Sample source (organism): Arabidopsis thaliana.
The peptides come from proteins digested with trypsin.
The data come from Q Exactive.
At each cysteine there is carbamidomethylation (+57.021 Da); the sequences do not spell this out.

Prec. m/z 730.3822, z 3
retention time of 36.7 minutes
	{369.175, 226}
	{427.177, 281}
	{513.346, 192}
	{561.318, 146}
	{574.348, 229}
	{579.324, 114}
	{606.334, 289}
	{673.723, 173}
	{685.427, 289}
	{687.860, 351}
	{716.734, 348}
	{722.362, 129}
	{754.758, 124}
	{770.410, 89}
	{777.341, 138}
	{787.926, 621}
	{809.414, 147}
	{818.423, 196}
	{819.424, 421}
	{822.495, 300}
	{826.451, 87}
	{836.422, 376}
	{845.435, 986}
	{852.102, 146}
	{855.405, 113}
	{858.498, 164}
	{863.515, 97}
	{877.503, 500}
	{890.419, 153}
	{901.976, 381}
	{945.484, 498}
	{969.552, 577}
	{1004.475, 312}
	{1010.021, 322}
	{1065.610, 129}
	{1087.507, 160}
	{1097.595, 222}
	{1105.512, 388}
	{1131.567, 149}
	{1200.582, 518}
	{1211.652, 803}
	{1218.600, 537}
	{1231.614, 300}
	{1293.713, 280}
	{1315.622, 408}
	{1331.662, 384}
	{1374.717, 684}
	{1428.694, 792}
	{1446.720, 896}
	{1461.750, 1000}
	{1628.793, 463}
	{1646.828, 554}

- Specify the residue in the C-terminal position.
  The residue is lysine (K).

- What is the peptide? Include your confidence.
  GIESLDLSYNQFHLNTIPK (99%)

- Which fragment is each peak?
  [(1461.75, "y12"), (845.44, "y14++"), (1211.65, "y10"), (1374.72, "y11"), (787.93, "y13++"), (969.55, "y8"), (945.48, "y16++"), (901.98, "y15++"), (836.42, "y14-H2O++"), (687.86, "y11++"), (1010.02, "y17++"), (822.50, "y7"), (606.33, "y10++"), (685.43, "y6"), (369.18, "b4-H2O"), (1097.60, "y9"), (809.41, "b14++"), (722.36, "y12-H2O++")]

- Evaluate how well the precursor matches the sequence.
  The mass error is +3.8 ppm, as the calculated m/z is 730.3794.